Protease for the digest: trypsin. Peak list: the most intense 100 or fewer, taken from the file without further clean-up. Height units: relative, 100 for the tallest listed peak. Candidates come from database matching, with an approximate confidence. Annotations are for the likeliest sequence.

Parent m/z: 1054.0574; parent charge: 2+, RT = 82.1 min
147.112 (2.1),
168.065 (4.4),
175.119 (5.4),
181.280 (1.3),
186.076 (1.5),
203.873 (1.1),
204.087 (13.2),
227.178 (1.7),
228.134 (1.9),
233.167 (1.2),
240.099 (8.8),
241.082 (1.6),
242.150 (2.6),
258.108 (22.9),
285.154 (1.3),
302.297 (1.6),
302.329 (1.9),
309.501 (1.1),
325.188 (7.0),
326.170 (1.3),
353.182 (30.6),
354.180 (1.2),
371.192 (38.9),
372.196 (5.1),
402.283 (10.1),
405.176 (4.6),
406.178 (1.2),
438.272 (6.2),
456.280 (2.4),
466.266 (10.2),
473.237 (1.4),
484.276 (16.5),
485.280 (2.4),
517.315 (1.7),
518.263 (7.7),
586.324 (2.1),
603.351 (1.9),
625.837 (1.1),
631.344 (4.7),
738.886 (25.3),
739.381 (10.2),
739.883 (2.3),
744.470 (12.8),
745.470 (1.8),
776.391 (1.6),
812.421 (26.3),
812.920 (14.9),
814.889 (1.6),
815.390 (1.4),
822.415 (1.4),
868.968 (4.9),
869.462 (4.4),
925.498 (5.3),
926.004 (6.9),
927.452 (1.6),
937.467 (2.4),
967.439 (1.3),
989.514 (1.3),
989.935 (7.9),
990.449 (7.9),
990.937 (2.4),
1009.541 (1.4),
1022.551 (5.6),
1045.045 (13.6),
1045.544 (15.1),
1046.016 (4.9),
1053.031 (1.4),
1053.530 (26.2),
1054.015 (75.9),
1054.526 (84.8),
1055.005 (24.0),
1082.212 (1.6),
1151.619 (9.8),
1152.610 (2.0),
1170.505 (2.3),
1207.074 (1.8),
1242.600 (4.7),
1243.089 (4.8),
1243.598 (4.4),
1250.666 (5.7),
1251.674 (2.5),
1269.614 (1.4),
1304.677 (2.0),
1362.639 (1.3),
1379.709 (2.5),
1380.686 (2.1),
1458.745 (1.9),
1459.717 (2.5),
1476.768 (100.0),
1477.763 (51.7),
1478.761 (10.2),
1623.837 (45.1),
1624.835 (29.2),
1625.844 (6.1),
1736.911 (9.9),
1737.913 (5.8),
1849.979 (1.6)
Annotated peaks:
175.119 → y1 +R
402.283 → y3 +KV
517.315 → y4 +D
744.470 → y6 +KV
1022.551 → y8 +YD
1151.619 → y9 +E
1250.666 → y10 +V
625.837 → y10++
1379.709 → y11 +E
1476.768 → y12 +P
738.886 → y12++
1623.837 → y13 +F
812.421 → y13++
1736.911 → y14 +I
868.968 → y14++
1849.979 → y15 +L
925.498 → y15++
258.108 → b2 +EQ
371.192 → b3 +L
484.276 → b4 +I
631.344 → b5 +F
1458.745 → y12-H2O
1459.717 → y12-NH3
240.099 → b2-H2O
241.082 → b2-NH3
353.182 → b3-H2O
466.266 → b4-H2O
456.280 → a4
603.351 → a5
1045.045 → parent-H2O++
242.150 → QL internal
326.170 → PEV internal
473.237 → FPEV internal
372.196 → b3 iso1
485.280 → b4 iso1
739.381 → y12++ iso1
739.883 → y12++ iso2
745.470 → y6 iso1
812.920 → y13++ iso1
869.462 → y14++ iso1
926.004 → y15++ iso1
1045.544 → parent-H2O++ iso1
1251.674 → y10 iso1
1477.763 → y12 iso1
1478.761 → y12 iso2
1624.835 → y13 iso1
1625.844 → y13 iso2
1737.913 → y14 iso1
Rank 1: EQLIFPEVEYDKVDKVR, high, 99%
Chemical formula: C96H151N23O30 | Monoisotopic mass: 2106.0997 Da | Mass error: +0.2 ppm | Bond coverage: 12 of 16 | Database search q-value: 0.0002